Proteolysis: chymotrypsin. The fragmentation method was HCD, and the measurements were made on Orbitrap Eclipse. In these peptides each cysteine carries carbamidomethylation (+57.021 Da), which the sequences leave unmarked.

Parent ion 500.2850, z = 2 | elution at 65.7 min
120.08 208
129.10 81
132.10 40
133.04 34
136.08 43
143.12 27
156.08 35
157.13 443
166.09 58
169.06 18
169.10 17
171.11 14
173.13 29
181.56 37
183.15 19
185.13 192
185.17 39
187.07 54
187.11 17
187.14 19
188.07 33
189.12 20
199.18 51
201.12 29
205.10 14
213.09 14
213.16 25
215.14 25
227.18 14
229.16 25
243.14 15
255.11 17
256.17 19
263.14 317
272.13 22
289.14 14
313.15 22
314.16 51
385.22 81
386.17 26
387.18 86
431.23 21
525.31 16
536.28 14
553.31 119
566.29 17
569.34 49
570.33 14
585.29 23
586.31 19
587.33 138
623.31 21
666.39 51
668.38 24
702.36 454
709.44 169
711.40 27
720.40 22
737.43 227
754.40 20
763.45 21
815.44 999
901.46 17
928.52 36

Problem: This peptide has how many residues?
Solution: The peptide is 9 residues long.

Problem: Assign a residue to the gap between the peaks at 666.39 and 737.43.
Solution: Measured gap 71.04 versus residue mass 71.04: a match to alanine (A).

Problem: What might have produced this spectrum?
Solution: ALIDRPAPF
Reliability: near certain, 99%
Could also be: none in contention

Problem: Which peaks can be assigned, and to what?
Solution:
166.09 → y1 +F
263.14 → y2 +P
431.23 → y4 +PA
587.33 → y5 +R
702.36 → y6 +D
815.44 → y7 +I
928.52 → y8 +L
185.13 → b2 +AL
569.34 → b5 +IDR
666.39 → b6 +P
737.43 → b7 +A
720.40 → b7-NH3
157.13 → a2
709.44 → a7
169.10 → internal-PA
199.18 → internal-LI-CO
227.18 → internal-LI
272.13 → internal-DR
385.22 → internal-IDR
120.08 → immonium F

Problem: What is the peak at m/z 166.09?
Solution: The peak at m/z 166.09 is the ion y1, which here means the last residue (F), charge 1+.

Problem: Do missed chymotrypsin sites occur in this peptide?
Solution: Count: 1. Location: after L2.